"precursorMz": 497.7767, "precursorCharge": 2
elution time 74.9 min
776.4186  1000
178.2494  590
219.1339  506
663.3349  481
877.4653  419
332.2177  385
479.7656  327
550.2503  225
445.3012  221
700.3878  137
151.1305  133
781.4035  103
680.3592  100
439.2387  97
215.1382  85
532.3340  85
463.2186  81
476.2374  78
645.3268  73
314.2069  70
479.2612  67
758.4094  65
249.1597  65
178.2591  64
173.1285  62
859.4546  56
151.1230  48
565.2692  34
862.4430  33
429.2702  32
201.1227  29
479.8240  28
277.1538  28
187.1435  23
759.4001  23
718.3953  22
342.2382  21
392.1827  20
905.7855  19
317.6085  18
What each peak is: 219.1339: y2; 332.2177: y3; 445.3012: y4; 532.3340: y5; 718.3953: y7; 277.1538: b2; 392.1827: b3; 463.2186: b4; 550.2503: b5; 663.3349: b6; 776.4186: b7; 877.4653: b8; 201.1227: y2-H2O; 314.2069: y3-H2O; 700.3878: y7-H2O; 645.3268: b6-H2O; 758.4094: b7-H2O; 859.4546: b8-H2O; 249.1597: a2; 187.1435: internal IT-CO; 215.1382: internal IT
Match: YLDASLITV
Confidence: 0.99
Other contenders: n/a
Modified residues: none | Error: +0.6 ppm | Intensity explained: 68% | Bond coverage: 7 of 8 | Protein: ATP-dependent RNA helicase DHX8 (DHX8, Q14562) | Observed mass: 993.539 Da | Residues the ladder does not order: Y1-L2

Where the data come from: Species: Homo sapiens. Conditions of this sample: strain: JY cell line. No protease step here; the peptides were measured undigested. The method of fragmentation was CID.